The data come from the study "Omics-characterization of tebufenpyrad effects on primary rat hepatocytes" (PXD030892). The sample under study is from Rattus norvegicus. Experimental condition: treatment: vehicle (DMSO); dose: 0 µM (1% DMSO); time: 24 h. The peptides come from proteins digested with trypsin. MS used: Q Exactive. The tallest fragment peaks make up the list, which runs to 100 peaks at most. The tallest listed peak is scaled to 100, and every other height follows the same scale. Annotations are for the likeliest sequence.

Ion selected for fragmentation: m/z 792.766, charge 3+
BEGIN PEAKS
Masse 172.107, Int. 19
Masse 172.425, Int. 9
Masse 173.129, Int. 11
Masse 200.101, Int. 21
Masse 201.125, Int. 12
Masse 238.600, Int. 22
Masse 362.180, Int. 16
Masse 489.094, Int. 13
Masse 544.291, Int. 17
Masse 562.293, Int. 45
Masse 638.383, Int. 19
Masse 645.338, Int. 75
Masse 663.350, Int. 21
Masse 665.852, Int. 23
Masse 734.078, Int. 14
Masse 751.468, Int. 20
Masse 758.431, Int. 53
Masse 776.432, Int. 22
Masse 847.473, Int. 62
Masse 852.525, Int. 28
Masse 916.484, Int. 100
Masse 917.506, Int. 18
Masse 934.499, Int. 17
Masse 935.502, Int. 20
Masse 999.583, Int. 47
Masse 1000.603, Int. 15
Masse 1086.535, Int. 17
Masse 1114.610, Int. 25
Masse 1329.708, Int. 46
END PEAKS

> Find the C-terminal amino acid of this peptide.
Lysine (K).

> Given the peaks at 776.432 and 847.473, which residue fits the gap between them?
A residue mass of 71.037, that of alanine (A), matches the observed gap of 71.041.

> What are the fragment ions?
| m/z | ion |
|---|---|
| 173.129 | int SL-CO |
| 201.125 | int SL |
| 362.180 | b3 |
| 544.291 | b5-H2O |
| 562.293 | b5 |
| 638.383 | y5 |
| 645.338 | b6-H2O |
| 663.350 | b6 |
| 751.468 | y6 |
| 758.431 | b7-H2O |
| 776.432 | b7 |
| 847.473 | b8 |
| 852.525 | y7 |
| 916.484 | b9-H2O |
| 934.499 | b9 |
| 935.502 | b9 isotope |
| 999.583 | y8 |
| 1114.610 | y9 |
| 1329.708 | y11 |

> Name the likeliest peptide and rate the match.
[Gln->pyro-Glu]-QLHSLTLASINTDFTLSLYKK - near certain, 99%

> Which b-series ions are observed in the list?
b3, b5, b6, b7, b8 and b9.